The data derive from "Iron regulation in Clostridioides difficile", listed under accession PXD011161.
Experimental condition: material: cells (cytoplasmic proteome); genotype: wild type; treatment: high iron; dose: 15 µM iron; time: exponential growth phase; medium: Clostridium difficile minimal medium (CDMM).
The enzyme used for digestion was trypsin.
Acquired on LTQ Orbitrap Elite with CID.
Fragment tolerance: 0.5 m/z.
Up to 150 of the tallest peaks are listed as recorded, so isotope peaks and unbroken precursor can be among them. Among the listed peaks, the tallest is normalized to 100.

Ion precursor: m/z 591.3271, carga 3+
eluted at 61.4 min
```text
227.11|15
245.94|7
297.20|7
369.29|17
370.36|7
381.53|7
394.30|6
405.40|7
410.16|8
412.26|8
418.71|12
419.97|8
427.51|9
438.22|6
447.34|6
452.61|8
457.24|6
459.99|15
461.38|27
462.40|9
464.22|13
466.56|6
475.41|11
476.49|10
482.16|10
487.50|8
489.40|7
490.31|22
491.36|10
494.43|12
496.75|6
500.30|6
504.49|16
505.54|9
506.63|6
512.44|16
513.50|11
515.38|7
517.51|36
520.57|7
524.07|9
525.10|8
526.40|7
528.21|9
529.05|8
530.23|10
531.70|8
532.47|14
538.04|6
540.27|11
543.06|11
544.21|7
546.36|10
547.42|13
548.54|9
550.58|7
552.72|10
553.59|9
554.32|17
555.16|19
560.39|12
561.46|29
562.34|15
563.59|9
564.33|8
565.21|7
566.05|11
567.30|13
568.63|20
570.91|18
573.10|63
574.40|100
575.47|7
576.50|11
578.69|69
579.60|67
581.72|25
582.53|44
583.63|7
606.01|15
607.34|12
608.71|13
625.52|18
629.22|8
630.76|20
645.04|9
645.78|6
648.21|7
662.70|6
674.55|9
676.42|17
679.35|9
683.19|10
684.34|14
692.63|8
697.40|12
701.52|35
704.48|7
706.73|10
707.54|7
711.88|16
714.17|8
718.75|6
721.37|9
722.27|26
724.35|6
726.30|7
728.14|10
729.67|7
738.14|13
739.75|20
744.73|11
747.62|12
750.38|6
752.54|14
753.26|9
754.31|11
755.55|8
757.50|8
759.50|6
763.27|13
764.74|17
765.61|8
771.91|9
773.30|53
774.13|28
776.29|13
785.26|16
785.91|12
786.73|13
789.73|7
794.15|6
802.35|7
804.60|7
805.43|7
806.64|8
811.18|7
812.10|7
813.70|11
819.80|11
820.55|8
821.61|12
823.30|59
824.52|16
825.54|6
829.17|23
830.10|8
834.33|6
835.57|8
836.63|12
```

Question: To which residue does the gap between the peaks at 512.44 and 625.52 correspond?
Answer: Peak-to-peak difference 113.08; matches leucine or isoleucine (L/I), residue mass 113.08.

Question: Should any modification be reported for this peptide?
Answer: Yes, it bears oxidation on M10.

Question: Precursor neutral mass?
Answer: 1770.959 Da, the result of (m/z minus 1.00728) times 3.

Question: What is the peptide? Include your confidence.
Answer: {"IIATLINPIM[Oxidation]NETANK": "99%"}

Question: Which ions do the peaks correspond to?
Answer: 574.40: y10++, 823.30: y7, 773.30: y14++, 517.51: y9++, 625.52: b6, 676.42: y6, 512.44: b5, 227.11: b2, 738.14: y13++, 836.63: b8, 813.70: b15++

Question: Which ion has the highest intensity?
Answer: m/z 574.40 is labelled y10++, which refers to the last 10 residues (NPIMNETANK), charge 2+.

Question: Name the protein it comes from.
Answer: Methionine--tRNA ligase (metG, A0AB74R6E0), residues 455 to 470; number of other genes with the same peptide: 1.